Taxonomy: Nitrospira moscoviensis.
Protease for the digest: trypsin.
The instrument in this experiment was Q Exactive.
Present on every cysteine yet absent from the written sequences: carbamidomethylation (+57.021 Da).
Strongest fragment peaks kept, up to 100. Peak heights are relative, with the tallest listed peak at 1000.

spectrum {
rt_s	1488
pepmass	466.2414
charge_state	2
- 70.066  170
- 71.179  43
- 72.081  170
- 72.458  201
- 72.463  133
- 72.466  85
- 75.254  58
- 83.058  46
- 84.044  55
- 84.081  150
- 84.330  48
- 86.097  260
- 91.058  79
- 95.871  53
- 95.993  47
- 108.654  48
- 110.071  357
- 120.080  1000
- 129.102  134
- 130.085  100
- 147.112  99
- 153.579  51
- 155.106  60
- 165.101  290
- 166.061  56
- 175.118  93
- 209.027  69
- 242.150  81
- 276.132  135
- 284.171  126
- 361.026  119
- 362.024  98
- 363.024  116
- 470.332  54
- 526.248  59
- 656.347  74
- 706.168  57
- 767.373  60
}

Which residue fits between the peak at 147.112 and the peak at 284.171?
The separation is 137.059, consistent with histidine (H) at residue mass 137.059.

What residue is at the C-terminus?
Lysine, K.

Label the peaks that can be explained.
147.112 y1
284.171 y2
656.347 y5
276.132 b2
129.102 y1-H2O
130.085 y1-NH3
526.248 y4-NH3
767.373 b6-H2O
242.150 int(QL)
84.044 imm Q-NH3
84.081 imm K-NH3
86.097 imm L/I
110.071 imm H
120.080 imm F

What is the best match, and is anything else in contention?
FQLQMHK 0.90

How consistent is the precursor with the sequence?
The calculated m/z equals 466.2446; accordingly, the error equals -6.8 ppm.

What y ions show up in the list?
y1, y2 and y5.

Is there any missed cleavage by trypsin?
It has none.

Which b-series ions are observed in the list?
b2.